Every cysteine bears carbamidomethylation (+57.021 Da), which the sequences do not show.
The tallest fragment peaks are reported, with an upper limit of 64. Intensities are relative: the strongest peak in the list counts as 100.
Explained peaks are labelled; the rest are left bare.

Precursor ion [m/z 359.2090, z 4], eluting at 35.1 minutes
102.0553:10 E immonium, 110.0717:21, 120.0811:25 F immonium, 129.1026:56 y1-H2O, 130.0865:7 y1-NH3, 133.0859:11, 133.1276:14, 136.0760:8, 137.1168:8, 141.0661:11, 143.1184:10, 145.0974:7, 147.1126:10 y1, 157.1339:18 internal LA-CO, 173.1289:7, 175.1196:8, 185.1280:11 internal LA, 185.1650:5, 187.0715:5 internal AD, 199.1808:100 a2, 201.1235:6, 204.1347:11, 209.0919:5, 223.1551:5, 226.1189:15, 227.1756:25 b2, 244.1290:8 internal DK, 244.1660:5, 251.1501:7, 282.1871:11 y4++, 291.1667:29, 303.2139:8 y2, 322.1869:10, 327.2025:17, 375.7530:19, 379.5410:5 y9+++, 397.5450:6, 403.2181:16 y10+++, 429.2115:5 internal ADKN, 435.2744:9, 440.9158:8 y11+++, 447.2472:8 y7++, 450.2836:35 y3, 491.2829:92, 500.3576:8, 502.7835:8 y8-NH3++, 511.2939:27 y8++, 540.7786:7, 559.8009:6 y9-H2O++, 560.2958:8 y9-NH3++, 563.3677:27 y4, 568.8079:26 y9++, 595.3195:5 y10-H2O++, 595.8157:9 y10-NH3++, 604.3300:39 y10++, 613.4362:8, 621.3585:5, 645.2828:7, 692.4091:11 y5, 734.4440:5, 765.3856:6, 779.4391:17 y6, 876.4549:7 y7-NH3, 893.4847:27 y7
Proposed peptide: LLADKNSELFRK, probability 0.99
Mods: none | Calculated mass: 1432.8038 Da | Bonds covered: 11 of 11 | Measured neutral mass: 1432.807 Da | Stretches of unproven order: none

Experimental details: Taxon: Homo sapiens. Protease: trypsin. Frag. method: HCD.